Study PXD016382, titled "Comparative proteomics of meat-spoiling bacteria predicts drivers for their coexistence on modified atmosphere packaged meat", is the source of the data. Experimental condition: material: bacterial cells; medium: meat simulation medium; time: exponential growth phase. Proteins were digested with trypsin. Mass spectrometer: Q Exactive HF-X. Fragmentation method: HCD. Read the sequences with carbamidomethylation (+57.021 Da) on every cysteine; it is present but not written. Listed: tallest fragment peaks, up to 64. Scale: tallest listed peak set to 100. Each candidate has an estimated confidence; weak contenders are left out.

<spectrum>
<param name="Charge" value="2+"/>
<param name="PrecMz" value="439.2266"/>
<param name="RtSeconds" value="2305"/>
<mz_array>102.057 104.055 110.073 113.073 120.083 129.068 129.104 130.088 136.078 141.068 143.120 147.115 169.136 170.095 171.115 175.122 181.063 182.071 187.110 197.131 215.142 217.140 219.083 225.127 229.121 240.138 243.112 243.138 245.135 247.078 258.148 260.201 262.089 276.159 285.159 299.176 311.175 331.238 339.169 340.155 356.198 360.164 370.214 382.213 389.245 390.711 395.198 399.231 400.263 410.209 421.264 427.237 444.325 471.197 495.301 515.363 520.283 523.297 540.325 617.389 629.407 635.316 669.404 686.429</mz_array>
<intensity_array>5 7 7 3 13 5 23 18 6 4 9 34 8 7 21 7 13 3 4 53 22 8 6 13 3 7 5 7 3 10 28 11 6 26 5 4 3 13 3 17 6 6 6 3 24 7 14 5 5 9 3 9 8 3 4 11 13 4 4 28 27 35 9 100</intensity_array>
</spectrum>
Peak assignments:
147.115 → y(1) +K
276.159 → y(2) +E
389.245 → y(3) +I
520.283 → y(4) +M
635.316 → y(5) +D
243.138 → b(2) +EL
129.104 → y(1)-H2O
130.088 → y(1)-NH3
258.148 → y(2)-H2O
225.127 → b(2)-H2O
340.155 → b(3)-H2O
471.197 → b(4)-H2O
102.057 → a(1)
215.142 → a(2)
360.164 → int LDM
104.055 → immonium M
Match: ELDMIEK (99%)
Modified residues: none
Molecular formula: C37H64N8O14S
Theoretical neutral mass: 876.4263 Da
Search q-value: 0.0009
From protein: DeoR/GlpR transcriptional regulator (fruR, A0A1D2KVH2)
Residues: 65-71